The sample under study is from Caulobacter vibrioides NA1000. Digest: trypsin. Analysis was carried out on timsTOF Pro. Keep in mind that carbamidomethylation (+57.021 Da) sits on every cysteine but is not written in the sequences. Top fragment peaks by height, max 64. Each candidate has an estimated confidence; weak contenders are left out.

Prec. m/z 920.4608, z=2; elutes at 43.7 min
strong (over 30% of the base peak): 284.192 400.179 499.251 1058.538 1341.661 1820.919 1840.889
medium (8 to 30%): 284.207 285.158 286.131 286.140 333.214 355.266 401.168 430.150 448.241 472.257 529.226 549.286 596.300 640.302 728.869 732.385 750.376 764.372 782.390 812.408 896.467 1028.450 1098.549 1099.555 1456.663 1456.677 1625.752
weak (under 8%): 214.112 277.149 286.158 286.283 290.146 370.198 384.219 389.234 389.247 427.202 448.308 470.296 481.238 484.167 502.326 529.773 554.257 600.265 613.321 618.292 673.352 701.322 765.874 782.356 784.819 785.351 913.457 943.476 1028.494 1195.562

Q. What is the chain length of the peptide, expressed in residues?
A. Residue count: 17.

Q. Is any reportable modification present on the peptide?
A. The answer is no.

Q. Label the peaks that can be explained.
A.
y3+: 389.234
y4+: 502.326
y6+: 732.385
y8++: 481.238
y9+: 1058.538
y9++: 529.773
y11+: 1341.661
y12+: 1456.677
y13++: 764.372
b5+: 384.219
b6+: 499.251
b7+: 596.300
b8+: 782.390
y8-H2O+: 943.476
int(VAD): 286.140

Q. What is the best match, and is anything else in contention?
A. GGVVADPWPQTDDLELK [near certain, 99%]
Likely co-fragmented peptide: VIAVDDQAMFTVTDSVK/2 at m/z 919.96, with y3+ 333.214, y4+ 448.241, y5+ 549.286, b6+ 613.321, y8+ 896.467, y10+ 1098.549, y13+ 1456.663